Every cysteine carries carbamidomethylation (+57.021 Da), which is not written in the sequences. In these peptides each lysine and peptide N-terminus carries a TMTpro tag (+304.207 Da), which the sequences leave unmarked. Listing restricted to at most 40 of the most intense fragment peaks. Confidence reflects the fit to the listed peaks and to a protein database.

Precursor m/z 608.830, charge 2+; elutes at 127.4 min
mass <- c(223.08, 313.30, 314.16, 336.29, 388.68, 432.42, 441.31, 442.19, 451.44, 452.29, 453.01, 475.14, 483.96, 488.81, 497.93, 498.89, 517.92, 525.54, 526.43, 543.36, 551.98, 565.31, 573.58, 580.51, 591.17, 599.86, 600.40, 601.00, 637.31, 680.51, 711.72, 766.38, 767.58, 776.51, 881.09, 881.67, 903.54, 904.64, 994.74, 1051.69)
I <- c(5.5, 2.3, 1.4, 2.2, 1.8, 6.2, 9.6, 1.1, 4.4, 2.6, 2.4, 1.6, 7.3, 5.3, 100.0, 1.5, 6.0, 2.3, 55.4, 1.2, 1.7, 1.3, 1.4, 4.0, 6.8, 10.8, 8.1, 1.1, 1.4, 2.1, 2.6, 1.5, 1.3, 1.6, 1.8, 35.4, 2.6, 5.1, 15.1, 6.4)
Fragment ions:
* 223.08 = y2+ +GF
* 336.29 = y3+ +I
* 680.51 = b3+ +FLD
* 881.67 = b5+ +SN
* 994.74 = b6+ +I
* 1051.69 = b7+ +G
* 432.42 = y4-H2O+
* 599.86 = p-H2O++
Match: FLDSNIGF (very strong, 99%)
PTMs: only the fixed ones
Elemental formula: C51[13C]7H86N10[15N]2O16
Explained intensity: 25%
Bond coverage: 4 of 7
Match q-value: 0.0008
Taxon: Mus musculus
Measured neutral mass: 1215.645 Da
Order taken from the database: F1-D3, S4-N5

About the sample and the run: Species: Mus musculus. The protease here was trypsin. Fragment spectra were generated by CID and measured on Orbitrap Eclipse. Fragment masses are of low resolution, good to about 0.5 m/z.